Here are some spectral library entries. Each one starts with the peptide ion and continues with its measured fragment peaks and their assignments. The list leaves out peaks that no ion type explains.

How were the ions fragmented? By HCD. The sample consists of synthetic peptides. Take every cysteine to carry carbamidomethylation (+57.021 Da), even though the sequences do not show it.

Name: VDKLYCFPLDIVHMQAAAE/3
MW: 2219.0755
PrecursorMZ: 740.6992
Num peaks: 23
120.081 7 imm(F)
130.050 14 y1-H2O
143.082 5 int. AA
148.060 100 y1
201.087 9 y2-H2O
219.097 75 y2
290.134 6 y3
326.170 5 b3-NH3
456.281 9 b4
463.726 4 b7^2
512.250 4 b8^2
619.347 9 b5
779.376 10 b6
800.910 7 b13^2
866.430 9 b14^2
926.445 21 b7
930.464 28 b15^2
965.983 54 b16^2
992.991 7 b17-NH3^2
1001.500 80 b17^2
1037.019 41 b18^2
1084.504 7 y10
1294.644 4 y12
Confidence: 99%